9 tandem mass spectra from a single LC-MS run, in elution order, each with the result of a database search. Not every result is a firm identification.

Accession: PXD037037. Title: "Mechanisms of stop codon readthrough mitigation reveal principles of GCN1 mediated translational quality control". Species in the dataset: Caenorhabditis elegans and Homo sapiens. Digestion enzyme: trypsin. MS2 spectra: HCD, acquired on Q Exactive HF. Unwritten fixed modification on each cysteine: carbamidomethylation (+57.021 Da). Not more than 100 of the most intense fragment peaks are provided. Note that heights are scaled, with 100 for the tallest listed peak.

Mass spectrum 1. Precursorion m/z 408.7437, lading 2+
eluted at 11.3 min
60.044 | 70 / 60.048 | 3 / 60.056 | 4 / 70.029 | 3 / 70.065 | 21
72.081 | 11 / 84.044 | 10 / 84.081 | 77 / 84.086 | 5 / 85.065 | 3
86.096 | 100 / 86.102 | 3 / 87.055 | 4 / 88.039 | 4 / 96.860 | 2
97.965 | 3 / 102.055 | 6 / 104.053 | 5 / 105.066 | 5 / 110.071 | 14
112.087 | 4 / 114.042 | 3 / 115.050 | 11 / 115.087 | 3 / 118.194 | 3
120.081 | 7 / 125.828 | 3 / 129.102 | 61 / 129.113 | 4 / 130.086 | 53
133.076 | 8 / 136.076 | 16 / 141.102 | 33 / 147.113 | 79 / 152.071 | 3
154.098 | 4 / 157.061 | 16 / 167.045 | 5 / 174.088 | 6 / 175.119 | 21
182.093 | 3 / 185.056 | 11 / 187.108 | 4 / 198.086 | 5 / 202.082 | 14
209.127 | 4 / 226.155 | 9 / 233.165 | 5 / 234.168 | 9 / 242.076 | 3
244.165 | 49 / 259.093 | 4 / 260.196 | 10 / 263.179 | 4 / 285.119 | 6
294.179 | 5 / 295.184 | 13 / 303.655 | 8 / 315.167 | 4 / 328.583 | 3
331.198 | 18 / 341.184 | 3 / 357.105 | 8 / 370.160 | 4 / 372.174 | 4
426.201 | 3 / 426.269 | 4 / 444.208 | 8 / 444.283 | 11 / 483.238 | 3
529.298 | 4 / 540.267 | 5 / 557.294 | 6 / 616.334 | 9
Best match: NSIELLK 45%; NSLEILK 45%
I/L variants: identical fragment masses.
Annotated peaks, assuming the first: 60.044 = imm. S, 84.044 = imm. E-H2O, 84.081 = imm. K-NH3, 86.096 = imm. L/I, 87.055 = a1, 102.055 = imm. E, 129.102 = y1-H2O, 130.086 = y1-NH3, 147.113 = y1, 174.088 = a2, 185.056 = b2-NH3, 202.082 = b2, 260.196 = y2, 315.167 = b3, 426.201 = b4-H2O, 444.208 = b4, 529.298 = a5, 540.267 = b5-NH3, 557.294 = b5

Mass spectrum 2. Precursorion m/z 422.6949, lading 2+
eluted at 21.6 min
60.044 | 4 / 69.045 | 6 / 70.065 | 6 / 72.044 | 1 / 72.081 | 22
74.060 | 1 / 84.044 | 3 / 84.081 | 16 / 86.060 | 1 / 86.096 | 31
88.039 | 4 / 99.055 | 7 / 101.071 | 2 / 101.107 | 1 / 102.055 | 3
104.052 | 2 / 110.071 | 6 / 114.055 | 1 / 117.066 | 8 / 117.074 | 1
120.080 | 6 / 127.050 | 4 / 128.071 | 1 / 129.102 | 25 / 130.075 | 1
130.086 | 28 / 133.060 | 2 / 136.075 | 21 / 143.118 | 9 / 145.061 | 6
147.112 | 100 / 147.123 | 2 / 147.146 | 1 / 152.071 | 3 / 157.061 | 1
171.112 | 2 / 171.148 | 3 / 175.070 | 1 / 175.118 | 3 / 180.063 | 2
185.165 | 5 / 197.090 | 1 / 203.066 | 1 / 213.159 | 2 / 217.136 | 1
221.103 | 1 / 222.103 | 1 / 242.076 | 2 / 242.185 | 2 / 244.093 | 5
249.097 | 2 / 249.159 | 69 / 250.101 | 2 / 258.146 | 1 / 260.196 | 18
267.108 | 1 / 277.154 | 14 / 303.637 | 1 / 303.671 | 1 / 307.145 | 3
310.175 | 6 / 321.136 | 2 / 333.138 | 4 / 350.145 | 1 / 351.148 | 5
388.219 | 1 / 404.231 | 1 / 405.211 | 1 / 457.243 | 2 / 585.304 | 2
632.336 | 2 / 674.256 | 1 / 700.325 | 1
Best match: SGADGFYK 95%
Residues whose order the peaks leave open: S1-G2, A3-G5
Annotated peaks: 60.044 = a1, 84.081 = imm. K-NH3, 88.039 = imm. D, 101.107 = imm. K, 117.066 = a2, 120.080 = imm. F, 127.050 = b2-H2O, 129.102 = y1-H2O, 130.086 = y1-NH3, 136.075 = imm. Y, 145.061 = b2, 147.112 = y1, 244.093 = int(GAD), 310.175 = y2, 457.243 = y3, 700.325 = y6

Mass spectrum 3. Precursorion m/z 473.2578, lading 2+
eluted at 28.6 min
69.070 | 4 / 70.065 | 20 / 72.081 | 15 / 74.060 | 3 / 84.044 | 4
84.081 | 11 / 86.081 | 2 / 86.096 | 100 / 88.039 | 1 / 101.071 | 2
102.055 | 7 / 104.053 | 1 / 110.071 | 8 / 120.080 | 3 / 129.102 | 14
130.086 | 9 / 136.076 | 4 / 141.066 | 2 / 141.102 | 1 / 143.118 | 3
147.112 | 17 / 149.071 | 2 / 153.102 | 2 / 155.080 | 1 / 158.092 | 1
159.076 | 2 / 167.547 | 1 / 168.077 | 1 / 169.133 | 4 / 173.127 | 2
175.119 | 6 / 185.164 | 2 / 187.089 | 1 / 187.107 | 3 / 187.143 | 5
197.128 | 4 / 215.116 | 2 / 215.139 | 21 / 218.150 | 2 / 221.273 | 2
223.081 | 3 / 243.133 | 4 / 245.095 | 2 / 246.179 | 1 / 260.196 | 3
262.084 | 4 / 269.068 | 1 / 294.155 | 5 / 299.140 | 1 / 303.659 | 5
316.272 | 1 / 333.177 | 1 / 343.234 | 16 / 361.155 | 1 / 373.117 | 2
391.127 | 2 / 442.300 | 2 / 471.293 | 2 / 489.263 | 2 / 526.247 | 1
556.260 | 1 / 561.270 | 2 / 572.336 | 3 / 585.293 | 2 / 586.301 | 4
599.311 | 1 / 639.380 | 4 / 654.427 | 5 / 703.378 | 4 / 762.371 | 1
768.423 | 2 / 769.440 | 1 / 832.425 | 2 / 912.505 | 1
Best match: IENM[Oxidation]VPVK 99%
Residues whose order the peaks leave open: N3-M4
Annotated peaks: 70.065 = imm. P, 72.081 = imm. V, 84.044 = imm. E-H2O, 84.081 = imm. K-NH3, 86.096 = imm. L/I, 102.055 = imm. E, 104.053 = imm. M, 129.102 = y1-H2O, 130.086 = y1-NH3, 147.112 = y1, 169.133 = int(VP-CO), 197.128 = int(VP), 215.139 = a2, 243.133 = b2, 246.179 = y2, 262.084 = int(NM[Oxidation]), 343.234 = y3, 361.155 = int(NM[Oxidation]V), 373.117 = int(ENM[Oxidation]-H2O), 391.127 = int(ENM[Oxidation]), 442.300 = y4, 639.380 = y6-CH4SO, 703.378 = y6, 768.423 = y7-CH4SO, 832.425 = y7

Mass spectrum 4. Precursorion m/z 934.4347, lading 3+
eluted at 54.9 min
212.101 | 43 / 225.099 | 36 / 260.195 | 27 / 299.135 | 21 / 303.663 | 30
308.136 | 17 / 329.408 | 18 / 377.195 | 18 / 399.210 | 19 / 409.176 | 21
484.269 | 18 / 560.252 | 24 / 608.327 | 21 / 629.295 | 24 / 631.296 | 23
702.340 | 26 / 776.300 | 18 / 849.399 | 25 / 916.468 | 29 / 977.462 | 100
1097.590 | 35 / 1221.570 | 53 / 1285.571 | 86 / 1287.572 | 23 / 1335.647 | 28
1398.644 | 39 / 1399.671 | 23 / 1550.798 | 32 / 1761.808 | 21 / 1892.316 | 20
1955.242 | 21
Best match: HSTPHAAFQPNSQIGEEM[Oxidation]SQNSFIK 90%
Residues whose order the peaks leave open: H1-S2, T3-P4, P10-Q13, G15-F23, I24-K25
Annotated peaks: 212.101 = b4++, 225.099 = b2, 260.195 = y2, 299.135 = int(PNS), 308.136 = b3-H2O, 377.195 = int(PHAA), 560.252 = b5, 629.295 = b12-H2O++, 631.296 = b6, 702.340 = b7, 849.399 = b8, 977.462 = b9, 1221.570 = y11-CH4SO, 1285.571 = y11, 1398.644 = y12

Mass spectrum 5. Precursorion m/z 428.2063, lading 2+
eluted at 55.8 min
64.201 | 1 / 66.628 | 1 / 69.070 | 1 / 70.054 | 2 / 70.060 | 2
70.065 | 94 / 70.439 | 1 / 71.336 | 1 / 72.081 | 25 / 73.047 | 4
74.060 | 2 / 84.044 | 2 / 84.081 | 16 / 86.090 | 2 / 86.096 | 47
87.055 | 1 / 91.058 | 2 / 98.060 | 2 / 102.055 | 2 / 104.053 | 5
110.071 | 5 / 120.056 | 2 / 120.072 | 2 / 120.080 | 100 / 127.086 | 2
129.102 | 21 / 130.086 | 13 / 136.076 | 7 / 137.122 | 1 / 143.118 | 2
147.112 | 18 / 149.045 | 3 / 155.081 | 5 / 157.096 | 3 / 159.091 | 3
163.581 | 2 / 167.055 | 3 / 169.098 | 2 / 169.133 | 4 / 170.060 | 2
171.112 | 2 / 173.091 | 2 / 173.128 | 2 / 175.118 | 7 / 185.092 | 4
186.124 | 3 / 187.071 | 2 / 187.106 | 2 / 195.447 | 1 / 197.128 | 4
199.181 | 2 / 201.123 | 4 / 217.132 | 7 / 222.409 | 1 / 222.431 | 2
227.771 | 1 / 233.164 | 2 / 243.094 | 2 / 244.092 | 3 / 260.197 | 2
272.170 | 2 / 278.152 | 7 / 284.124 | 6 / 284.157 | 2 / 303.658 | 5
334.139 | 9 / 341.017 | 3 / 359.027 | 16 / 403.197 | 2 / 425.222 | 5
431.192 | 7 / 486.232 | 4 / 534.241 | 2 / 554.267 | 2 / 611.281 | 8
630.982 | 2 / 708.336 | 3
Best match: FPGEFMK 99%
Residues whose order the peaks leave open: none
Annotated peaks: 70.065 = imm. P, 84.044 = imm. E-H2O, 84.081 = imm. K-NH3, 102.055 = imm. E, 104.053 = imm. M, 120.080 = imm. F, 127.086 = int(PG-CO), 129.102 = y1-H2O, 130.086 = y1-NH3, 147.112 = y1, 155.081 = int(PG), 187.071 = int(GE), 217.132 = a2, 278.152 = y2, 284.124 = int(PGE), 334.139 = int(GEF), 403.197 = a4, 425.222 = y3, 431.192 = b4, 554.267 = y4, 611.281 = y5, 708.336 = y6

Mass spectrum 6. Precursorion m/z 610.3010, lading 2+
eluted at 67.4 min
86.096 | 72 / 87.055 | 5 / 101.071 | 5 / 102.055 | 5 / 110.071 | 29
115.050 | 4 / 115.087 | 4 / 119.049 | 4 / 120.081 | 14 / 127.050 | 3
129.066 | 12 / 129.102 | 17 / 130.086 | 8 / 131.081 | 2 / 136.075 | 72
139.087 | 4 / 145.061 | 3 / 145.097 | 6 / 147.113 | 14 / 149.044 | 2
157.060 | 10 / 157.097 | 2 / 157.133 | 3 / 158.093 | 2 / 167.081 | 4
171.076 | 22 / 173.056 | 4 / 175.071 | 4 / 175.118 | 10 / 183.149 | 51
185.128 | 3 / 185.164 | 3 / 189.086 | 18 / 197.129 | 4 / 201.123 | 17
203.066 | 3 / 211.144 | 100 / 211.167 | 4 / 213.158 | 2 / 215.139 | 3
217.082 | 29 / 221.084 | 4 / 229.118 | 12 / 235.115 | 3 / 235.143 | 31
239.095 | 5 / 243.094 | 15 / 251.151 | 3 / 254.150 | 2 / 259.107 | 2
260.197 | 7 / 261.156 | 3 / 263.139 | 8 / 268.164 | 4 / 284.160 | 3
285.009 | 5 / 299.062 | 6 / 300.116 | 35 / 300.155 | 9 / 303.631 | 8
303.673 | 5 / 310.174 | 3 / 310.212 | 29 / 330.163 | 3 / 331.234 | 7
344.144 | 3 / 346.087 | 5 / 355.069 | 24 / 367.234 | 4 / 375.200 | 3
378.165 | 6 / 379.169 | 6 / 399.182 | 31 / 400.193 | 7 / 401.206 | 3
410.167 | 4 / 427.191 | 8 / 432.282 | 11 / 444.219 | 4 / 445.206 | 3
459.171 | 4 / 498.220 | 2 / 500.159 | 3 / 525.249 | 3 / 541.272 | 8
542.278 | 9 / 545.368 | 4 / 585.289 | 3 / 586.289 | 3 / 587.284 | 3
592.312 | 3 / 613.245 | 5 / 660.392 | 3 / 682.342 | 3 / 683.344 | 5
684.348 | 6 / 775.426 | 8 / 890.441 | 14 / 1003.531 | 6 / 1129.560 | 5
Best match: TDLDDDITALK 90%
Residues whose order the peaks leave open: T1-D2
Annotated peaks: 86.096 = imm. L/I, 129.102 = y1-H2O, 130.086 = y1-NH3, 147.113 = y1, 189.086 = a2, 217.082 = b2, 260.197 = y2, 330.163 = b3, 331.234 = y3, 344.144 = int(DLD), 346.087 = int(DDD), 401.206 = int(DITA), 432.282 = y4, 459.171 = int(DLDD), 545.368 = y5, 660.392 = y6, 775.426 = y7, 890.441 = y8, 1003.531 = y9

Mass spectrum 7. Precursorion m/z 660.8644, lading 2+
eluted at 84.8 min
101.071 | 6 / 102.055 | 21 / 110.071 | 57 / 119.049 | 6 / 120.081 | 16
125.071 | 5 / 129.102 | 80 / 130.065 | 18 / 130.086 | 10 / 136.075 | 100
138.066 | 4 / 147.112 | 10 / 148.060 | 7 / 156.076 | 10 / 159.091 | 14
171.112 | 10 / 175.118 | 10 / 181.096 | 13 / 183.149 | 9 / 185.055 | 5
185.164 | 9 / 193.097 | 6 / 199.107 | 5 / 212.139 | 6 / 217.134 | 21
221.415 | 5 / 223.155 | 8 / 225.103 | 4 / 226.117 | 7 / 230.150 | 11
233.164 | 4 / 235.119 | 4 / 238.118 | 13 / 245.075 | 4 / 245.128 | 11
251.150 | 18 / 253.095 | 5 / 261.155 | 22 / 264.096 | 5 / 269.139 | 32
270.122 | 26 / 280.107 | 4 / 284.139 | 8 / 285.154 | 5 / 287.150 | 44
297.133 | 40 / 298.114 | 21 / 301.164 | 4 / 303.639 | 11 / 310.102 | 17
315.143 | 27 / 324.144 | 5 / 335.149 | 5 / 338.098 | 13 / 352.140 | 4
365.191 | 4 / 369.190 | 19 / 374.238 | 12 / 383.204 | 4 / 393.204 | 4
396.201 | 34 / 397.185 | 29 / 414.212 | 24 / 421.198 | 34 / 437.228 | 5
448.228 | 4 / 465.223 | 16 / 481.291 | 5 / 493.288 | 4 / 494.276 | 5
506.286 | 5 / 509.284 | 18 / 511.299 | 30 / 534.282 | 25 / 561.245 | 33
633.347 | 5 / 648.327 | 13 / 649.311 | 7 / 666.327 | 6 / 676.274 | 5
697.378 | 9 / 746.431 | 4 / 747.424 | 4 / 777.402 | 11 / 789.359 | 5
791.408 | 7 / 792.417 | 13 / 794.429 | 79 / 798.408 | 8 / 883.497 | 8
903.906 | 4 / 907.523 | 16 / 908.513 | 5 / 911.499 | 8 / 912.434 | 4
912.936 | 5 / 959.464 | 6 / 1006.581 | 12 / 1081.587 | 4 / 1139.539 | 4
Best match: QWVIPWHLNK 99%
Residues whose order the peaks leave open: Q1-W2
Annotated peaks: 101.071 = a1, 110.071 = imm. H, 129.102 = y1-H2O, 130.086 = y1-NH3, 147.112 = y1, 159.091 = imm. W, 261.155 = y2, 287.150 = a2, 297.133 = b2-H2O, 298.114 = b2-NH3, 315.143 = b2, 365.191 = int(HLN), 374.238 = y3, 396.201 = b3-H2O, 397.185 = b3-NH3, 414.212 = b3, 421.198 = int(PWH), 437.228 = int(WHL), 493.288 = y4-H2O, 494.276 = y4-NH3, 509.284 = b4-H2O, 511.299 = y4, 534.282 = int(IPWH), 648.327 = int(PWHLN), 697.378 = y5, 777.402 = y6-NH3, 792.417 = b6-H2O, 794.429 = y6, 1006.581 = y8

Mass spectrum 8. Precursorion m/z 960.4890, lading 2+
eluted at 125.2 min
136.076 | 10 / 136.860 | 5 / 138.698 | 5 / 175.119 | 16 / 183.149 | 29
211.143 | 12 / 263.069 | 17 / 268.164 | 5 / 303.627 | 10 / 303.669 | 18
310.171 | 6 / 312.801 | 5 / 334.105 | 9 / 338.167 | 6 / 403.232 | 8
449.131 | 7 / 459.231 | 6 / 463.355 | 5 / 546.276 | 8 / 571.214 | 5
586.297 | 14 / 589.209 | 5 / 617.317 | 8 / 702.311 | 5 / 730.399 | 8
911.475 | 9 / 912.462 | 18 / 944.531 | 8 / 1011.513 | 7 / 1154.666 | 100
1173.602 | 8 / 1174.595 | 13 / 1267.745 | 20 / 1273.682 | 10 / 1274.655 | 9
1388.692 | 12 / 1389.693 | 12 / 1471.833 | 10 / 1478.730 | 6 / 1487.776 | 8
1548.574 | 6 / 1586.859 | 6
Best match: M[Oxidation]DADGFLPITLIASFHR 99%
Residues whose order the peaks leave open: M1-D2, G5-F6, P8-I9, T10-L11, S14-H16
Annotated peaks: 175.119 = y1, 183.149 = int(LP-CO), 211.143 = int(LP), 263.069 = b2, 334.105 = b3, 449.131 = b4, 546.276 = y4, 617.317 = y5, 702.311 = b7-CH4SO, 730.399 = y6, 944.531 = y8, 1154.666 = y10, 1267.745 = y11, 1471.833 = y13, 1586.859 = y14

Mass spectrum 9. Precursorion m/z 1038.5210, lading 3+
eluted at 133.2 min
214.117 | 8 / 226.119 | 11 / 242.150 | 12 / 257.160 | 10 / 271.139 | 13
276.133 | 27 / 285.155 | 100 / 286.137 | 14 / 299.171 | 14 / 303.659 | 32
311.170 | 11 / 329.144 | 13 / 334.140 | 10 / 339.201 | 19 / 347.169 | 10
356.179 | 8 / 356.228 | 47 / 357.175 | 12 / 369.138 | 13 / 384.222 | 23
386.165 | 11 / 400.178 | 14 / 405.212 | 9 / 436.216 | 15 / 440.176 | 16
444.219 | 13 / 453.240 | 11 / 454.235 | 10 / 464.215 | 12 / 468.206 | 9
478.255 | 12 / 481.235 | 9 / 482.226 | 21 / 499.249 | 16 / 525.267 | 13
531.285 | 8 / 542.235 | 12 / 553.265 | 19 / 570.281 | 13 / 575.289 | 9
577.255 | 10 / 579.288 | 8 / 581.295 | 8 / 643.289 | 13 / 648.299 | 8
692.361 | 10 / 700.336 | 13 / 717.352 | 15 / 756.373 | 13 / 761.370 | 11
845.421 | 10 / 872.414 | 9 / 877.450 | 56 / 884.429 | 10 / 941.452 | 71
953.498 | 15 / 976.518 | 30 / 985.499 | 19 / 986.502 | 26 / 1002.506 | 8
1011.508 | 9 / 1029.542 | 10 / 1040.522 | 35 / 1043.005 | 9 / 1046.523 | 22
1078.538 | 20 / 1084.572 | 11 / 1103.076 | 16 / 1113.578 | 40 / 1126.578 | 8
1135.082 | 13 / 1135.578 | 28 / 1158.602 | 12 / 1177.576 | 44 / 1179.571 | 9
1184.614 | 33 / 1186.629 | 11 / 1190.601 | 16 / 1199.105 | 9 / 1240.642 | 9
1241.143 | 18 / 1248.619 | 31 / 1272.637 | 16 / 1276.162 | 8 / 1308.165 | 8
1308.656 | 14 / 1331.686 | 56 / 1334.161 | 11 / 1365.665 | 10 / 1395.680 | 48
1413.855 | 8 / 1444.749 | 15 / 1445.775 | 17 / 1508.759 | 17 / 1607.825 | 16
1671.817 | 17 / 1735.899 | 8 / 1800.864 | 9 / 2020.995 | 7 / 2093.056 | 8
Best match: LGNVDAFQLADGLQYIFAHVGQLTGM[Oxidation]YR 99%
Residues whose order the peaks leave open: L1-N3, G12-Q14, G25-R28
Annotated peaks: 214.117 = int(NV), 242.150 = int(QL), 257.160 = a3, 271.139 = int(GNV), 276.133 = int(FQ), 285.155 = b3, 286.137 = int(VDA), 299.171 = int(GLQ), 329.144 = int(NVD), 334.140 = int(DAF), 347.169 = int(AFQ), 356.228 = a4, 357.175 = int(LADG), 384.222 = b4, 386.165 = int(GNVD), 405.212 = int(LQY), 481.235 = b5-H2O, 482.226 = b5-NH3, 499.249 = b5, 542.235 = y4, 553.265 = b6-NH3, 570.281 = b6, 579.288 = y5-CH4SO, 643.289 = y5, 700.336 = b7-NH3, 717.352 = b7, 756.373 = y6, 845.421 = b8, 877.450 = y8-CH4SO, 884.429 = y7, 941.452 = y8, 953.498 = y17-CH4SO++, 976.518 = y9-CH4SO, 985.499 = y17++, 1011.508 = b10-H2O, 1029.542 = b10, 1040.522 = y9, 1043.005 = y18++, 1078.538 = y19++, 1103.076 = y20-CH4SO++, 1113.578 = y10-CH4SO, 1126.578 = y20-NH3++, 1135.082 = y20++, 1135.578 = y20++ M+1, 1177.576 = y10, 1184.614 = y11-CH4SO, 1190.601 = y21-NH3++, 1199.105 = y21++, 1240.642 = y22-CH4SO++, 1241.143 = y22-CH4SO++ M+1, 1248.619 = y11, 1272.637 = y22++, 1276.162 = y23-CH4SO++, 1308.165 = y23++, 1308.656 = y23++ M+1, 1331.686 = y12-CH4SO, 1365.665 = y24++, 1395.680 = y12, 1508.759 = y13, 1607.825 = y14-CH4SO, 1671.817 = y14, 1735.899 = y15-CH4SO